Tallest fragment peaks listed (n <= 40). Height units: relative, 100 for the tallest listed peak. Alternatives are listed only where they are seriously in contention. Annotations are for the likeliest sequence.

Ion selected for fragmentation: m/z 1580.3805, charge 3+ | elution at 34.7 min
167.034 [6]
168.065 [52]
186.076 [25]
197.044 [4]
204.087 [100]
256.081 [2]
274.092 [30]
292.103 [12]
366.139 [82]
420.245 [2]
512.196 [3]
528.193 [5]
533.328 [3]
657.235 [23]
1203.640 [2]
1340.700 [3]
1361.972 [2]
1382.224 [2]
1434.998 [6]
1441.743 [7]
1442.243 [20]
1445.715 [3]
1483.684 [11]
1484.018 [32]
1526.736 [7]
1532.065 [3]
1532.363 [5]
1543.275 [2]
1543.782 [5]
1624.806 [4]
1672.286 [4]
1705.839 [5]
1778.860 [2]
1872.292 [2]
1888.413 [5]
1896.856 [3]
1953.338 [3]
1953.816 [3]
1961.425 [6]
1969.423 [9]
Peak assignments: none made
Candidate: unidentified
Observed mass: 4738.120 Da

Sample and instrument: Recorded for this sample: material: plasma. Protease for the digest: trypsin. Fragmentation was carried out by HCD.